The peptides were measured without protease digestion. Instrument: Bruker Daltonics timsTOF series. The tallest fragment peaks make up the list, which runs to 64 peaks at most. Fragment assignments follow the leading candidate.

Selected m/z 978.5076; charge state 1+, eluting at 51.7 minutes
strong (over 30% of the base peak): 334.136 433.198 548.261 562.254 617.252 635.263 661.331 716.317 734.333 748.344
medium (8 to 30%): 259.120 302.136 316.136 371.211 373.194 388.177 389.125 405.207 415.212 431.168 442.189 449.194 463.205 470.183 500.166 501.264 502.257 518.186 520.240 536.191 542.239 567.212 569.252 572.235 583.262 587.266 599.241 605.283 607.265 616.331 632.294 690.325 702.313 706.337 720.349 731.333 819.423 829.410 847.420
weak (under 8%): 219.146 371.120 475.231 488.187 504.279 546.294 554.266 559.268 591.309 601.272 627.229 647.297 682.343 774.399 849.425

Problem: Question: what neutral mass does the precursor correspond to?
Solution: 977.500 Da, which is the difference m/z − 1.00728 multiplied by 1.

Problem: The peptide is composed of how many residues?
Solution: Residues: 9.

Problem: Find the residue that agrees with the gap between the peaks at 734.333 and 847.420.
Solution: The two peaks differ by 113.087; this matches leucine or isoleucine (L/I), residue mass 113.084.

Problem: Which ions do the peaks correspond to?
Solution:
mz,ion
302.136,int VSD
334.136,b3
405.207,a4
415.212,int SDVL
433.198,b4
449.194,int FVSD
520.240,b5
546.294,y5
607.265,a6
617.252,b6-H2O
635.263,b6
706.337,a7
716.317,b7-H2O
734.333,b7
819.423,a8
829.410,b8-H2O
847.420,b8

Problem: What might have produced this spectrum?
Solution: GEFVSDVLL
Chance of being right: 0.99
Alternatives: none found

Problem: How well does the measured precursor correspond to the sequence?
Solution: The mass error is -6.8 ppm, as the calculated m/z is 978.5142.